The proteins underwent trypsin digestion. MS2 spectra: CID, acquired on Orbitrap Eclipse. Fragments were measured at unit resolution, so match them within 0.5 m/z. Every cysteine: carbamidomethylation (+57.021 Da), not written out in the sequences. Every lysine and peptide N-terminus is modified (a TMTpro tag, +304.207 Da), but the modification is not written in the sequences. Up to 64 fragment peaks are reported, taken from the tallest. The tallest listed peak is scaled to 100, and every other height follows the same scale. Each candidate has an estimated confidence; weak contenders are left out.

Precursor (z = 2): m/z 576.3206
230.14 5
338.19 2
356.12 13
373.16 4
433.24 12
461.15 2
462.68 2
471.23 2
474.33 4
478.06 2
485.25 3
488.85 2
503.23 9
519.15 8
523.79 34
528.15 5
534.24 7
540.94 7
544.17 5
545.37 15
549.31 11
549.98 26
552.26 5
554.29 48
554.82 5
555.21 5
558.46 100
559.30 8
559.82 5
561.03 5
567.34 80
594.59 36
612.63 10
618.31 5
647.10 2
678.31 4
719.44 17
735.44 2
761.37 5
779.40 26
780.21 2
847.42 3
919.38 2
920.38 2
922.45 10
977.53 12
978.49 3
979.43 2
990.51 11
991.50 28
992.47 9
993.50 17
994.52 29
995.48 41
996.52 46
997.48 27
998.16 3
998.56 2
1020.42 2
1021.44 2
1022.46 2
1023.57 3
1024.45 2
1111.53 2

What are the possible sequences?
{"QTGSTPTR": 0.99}

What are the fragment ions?
356.12	y3-NH3
373.16	y3
433.24	b1
474.33	y4
534.24	b2
567.34	precursor-H2O++
618.31	y6
678.31	b4
719.44	y7
761.37	b5-H2O
779.40	b5
780.21	b5 iso1
977.53	b7
978.49	b7 iso1

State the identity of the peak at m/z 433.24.
What appears at m/z 433.24 is b1, namely the first residue (Q), charge 1+.

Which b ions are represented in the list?
b1, b2, b4, b5 and b7.

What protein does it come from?
Transcriptional regulator, IclR family (KY5_0747, A0A291Q2Q5), residues 51 to 58.

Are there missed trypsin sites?
No missed cleavages.